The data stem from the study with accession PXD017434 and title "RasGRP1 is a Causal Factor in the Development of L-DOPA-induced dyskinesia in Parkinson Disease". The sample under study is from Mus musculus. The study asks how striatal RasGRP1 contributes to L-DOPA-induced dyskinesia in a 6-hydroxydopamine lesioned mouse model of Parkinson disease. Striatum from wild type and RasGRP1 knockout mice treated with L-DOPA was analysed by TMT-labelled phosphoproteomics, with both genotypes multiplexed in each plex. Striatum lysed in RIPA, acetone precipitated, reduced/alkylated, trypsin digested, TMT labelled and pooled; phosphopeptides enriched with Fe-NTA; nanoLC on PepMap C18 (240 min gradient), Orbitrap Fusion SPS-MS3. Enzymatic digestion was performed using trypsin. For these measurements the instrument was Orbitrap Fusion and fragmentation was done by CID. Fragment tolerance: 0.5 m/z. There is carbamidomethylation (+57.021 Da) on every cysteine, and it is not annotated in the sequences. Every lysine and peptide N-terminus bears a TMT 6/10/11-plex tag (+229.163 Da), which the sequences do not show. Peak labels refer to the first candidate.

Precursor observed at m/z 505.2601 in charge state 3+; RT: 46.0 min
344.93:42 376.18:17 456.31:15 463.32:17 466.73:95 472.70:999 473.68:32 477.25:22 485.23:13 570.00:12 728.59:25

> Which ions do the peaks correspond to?
ion	m/z
y2	463.32
y4 2+	344.93
b6-H3PO4	728.59
b8-H3PO4 2+	477.25
prec-H3PO4 3+	472.70

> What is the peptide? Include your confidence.
ESVGGS[Phospho]PQSK (95%)

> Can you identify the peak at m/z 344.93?
For m/z 344.93, the assignment is y4 2+: the last 4 residues (PQSK), charge 2+.